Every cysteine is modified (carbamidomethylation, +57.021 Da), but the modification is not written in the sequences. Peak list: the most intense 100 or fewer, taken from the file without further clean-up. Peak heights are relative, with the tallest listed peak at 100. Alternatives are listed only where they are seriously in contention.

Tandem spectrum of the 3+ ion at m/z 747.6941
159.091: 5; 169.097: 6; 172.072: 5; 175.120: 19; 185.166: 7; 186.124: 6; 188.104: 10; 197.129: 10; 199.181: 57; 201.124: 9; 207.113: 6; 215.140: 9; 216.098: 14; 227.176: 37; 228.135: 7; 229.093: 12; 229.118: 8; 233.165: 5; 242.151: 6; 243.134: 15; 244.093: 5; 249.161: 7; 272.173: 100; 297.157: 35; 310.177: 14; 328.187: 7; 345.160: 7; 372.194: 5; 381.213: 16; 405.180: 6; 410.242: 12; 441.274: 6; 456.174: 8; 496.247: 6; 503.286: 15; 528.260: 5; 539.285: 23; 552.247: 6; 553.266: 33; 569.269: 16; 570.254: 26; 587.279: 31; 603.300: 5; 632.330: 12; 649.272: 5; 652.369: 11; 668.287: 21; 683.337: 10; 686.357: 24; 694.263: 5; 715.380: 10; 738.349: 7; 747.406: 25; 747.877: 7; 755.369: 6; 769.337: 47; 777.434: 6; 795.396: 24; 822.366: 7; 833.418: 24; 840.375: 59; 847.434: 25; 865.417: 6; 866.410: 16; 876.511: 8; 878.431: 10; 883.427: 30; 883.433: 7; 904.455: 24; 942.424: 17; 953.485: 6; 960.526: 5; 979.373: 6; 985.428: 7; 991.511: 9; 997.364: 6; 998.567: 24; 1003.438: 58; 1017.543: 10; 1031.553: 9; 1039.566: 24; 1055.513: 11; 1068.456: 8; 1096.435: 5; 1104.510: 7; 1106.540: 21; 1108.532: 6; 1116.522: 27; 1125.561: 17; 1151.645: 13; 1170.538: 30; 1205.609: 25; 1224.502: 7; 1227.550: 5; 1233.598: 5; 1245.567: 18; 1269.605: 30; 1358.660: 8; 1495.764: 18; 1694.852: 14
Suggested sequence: NTGSNLPAQIELYATDGDAYK, high
Calculated mass: 2240.0597 Da; Precursor mass error: +0.3 ppm; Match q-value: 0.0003; From protein: Fumarate hydratase class I (fumB, A0ABY3Z0A9); Position in protein: 157-177; Taxon: Streptomyces rimosus; Precursor neutral mass: 2240.060 Da
Labelled peaks:
188.104 a2
216.098 b2
244.093 int(GDA)
297.157 int(PAQ)
310.177 y2
381.213 y3
410.242 int(LPAQ)
539.285 int(PAQIE)
553.266 y5
569.269 b6-H2O
570.254 b6-NH3
587.279 b6
652.369 int(PAQIEL)
668.287 y6
738.349 b8-NH3
755.369 b8
769.337 y7
822.366 y8-H2O
840.375 y8
865.417 b9-H2O
866.410 b9-NH3
883.427 b9
985.428 y9-H2O
1003.438 y9
1055.513 y20-NH3++
1108.532 b11-NH3
1116.522 y10
1125.561 b11
1227.550 y11-H2O
1245.567 y11
1358.660 y12

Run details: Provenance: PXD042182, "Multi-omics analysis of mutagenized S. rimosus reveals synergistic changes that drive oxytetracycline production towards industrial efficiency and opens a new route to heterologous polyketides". The origin of the sample is Streptomyces rimosus subsp. rimosus. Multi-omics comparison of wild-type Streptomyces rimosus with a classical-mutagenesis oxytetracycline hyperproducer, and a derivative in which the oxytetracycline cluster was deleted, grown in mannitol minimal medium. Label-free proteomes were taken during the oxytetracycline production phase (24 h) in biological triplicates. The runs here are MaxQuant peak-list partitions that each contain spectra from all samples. Experimental condition: material: cells. Proteins were proteolysed with trypsin. Instrument for these spectra: Q Exactive HF. Charge deconvolution was applied to those fragments whose charge was readable.